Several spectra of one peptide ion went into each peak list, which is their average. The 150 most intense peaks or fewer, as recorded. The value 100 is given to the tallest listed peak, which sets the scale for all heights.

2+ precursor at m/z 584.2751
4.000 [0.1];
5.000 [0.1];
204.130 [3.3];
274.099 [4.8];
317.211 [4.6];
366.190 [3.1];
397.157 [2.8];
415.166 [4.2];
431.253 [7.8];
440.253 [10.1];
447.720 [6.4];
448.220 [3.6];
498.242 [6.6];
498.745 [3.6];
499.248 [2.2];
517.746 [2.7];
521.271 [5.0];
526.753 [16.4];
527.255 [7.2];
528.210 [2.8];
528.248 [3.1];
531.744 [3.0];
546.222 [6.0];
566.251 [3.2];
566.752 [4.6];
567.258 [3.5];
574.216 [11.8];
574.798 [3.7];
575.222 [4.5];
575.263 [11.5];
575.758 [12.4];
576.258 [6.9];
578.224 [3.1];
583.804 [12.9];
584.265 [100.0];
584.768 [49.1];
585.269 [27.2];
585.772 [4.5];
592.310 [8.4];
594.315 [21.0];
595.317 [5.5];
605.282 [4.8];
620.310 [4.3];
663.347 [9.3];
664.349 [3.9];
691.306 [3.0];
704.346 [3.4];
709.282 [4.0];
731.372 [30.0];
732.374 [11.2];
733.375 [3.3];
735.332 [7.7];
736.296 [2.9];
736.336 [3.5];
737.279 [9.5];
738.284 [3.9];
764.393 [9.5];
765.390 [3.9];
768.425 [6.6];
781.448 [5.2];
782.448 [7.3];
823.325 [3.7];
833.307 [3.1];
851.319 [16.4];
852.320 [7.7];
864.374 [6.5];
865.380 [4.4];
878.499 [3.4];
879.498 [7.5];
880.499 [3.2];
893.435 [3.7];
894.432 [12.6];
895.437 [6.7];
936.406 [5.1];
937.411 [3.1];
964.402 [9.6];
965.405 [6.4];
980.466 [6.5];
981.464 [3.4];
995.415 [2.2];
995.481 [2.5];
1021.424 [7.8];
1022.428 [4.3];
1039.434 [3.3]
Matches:
- DGTYHYNLGK | firm
Modified residues: none; Chemical formula: C52H74N14O17
Explained peaks: 204.130 is y_2, 274.099 is b_3, 317.211 is y_3, 366.190 is y_6++, 415.166 is HYN internal, 431.253 is y_4, 447.720 is y_7++, 448.220 is y_7++ iso1, 498.242 is y_8++, 498.745 is y_8++ iso1, 499.248 is y_8++ iso2, 517.746 is y_9-H2O++, 526.753 is y_9++, 527.255 is y_9++ iso1, 528.248 is HYNL internal, 546.222 is a_5, 574.216 is b_5, 575.222 is b_5 iso1, 575.263 is precursor-H2O++, 575.758 is precursor-NH3++, 576.258 is precursor-NH3++ iso1, 578.224 is YHYN internal, 584.265 is precursor++, 584.768 is precursor++ iso1, 585.269 is precursor++ iso2, 585.772 is precursor++ iso3, 594.315 is y_5, 595.317 is y_5 iso1, 709.282 is a_6, 731.372 is y_6, 732.374 is y_6 iso1, 733.375 is y_6 iso2, 737.279 is b_6, 738.284 is b_6 iso1, 823.325 is a_7, 833.307 is b_7-H2O, 851.319 is b_7, 852.320 is b_7 iso1, 894.432 is y_7, 895.437 is y_7 iso1, 936.406 is a_8, 937.411 is a_8 iso1, 964.402 is b_8, 965.405 is b_8 iso1, 995.481 is y_8, 1021.424 is b_9, 1022.428 is b_9 iso1

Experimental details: Species of origin: Zea mays. Which fragmentation method? CID.